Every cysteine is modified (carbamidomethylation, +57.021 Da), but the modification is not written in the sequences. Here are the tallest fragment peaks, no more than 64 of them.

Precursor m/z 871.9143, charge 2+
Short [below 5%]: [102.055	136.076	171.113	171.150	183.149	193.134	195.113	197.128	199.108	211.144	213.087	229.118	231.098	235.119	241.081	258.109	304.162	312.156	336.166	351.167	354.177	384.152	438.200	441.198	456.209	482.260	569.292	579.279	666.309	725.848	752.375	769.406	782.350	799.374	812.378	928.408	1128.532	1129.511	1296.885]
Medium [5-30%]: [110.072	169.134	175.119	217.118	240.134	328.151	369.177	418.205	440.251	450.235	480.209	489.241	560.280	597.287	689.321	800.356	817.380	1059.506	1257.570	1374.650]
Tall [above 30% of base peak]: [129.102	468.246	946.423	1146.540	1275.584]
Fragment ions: 175.119 is y1 +R; 304.162 is y2 +E; 418.205 is y3 +N; 489.241 is y4 +A; 560.280 is y5 +A; 689.321 is y6 +E; 817.380 is y7 +Q; 946.423 is y8 +E; 1059.506 is y9 +L; 1146.540 is y10 +S; 1275.584 is y11 +E; 1374.650 is y12 +V; 241.081 is b2 +[Gln->pyro-Glu]-QE; 369.177 is b3 +K; 468.246 is b4 +V; 597.287 is b5 +E; 799.374 is y7-H2O; 800.356 is y7-NH3; 928.408 is y8-H2O; 1128.532 is y10-H2O; 1129.511 is y10-NH3; 1257.570 is y11-H2O; 351.167 is b3-H2O; 450.235 is b4-H2O; 579.279 is b5-H2O; 666.309 is b6-H2O; 213.087 is a2; 440.251 is a4; 569.292 is a5; 229.118 is int VE; 258.109 is int EQ; 102.055 is immonium E
Sequences that fit:
  [Gln->pyro-Glu]-QEKVESLEQEAANER, 99%
Modifications: cyclisation to pyroglutamate on the N-terminus | Mass error: +1.2 ppm | Intensity explained: 67% | Backbone bonds with an ion: 13 of 14 | Protein: Amyloid-beta precursor protein (APP, P05067) | Location: 436-450 | Precursor neutral mass: 1741.814 Da

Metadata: organism=Homo sapiens. Experimental condition: strain: EBV-transformed B-lymphoblastoid cell line; material: cells; medium: RPMI with 10% fetal calf serum; extract: HLA-DQ bound peptides, anti-DQ affinity purification and acid elution; method: nano-LC C18, Q Exactive data-dependent acquisition, positive mode. Tandem mass spectra were obtained by HCD.